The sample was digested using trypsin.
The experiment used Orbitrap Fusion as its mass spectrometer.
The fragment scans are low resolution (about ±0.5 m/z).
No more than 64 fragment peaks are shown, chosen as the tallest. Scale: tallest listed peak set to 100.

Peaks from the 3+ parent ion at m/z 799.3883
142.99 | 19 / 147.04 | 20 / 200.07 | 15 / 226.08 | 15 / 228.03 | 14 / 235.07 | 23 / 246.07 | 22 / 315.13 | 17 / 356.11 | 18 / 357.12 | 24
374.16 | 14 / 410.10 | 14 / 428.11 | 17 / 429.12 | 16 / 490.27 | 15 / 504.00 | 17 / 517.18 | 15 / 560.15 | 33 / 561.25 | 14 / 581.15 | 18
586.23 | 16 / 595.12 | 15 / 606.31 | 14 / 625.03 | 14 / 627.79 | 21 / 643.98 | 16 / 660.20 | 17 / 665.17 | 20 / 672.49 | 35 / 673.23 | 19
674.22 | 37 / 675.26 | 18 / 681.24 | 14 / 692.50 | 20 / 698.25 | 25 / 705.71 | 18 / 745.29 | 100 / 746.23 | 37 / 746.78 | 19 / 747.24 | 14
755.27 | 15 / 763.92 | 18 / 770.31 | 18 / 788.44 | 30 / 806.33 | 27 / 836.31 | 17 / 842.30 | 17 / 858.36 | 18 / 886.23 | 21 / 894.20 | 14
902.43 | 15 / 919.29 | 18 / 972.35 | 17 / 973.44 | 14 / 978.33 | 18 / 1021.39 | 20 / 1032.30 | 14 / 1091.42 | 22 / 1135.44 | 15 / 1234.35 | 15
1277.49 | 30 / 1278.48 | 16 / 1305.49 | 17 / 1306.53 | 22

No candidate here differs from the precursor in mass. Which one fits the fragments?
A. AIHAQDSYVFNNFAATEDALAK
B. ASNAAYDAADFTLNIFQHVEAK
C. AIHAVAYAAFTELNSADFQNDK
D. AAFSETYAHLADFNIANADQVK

It is D, AAFSETYAHLADFNIANADQVK.

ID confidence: 99%
Identified fragments: 142.99 -> b2, 147.04 -> y1, 246.07 -> y2, 356.11 -> y3-18, 357.12 -> y3-17, 374.16 -> y3, 560.15 -> y5, 561.25 -> y5+i, 674.22 -> y6, 675.26 -> y6+i, 745.29 -> y7, 746.23 -> y7+i, 770.31 -> b7 or b14(2+), 858.36 -> y8, 919.29 -> b17(2+), 972.35 -> y9, 978.33 -> b9, 1091.42 -> b10, 1277.49 -> b12, 1278.48 -> b12+i, 1305.49 -> y12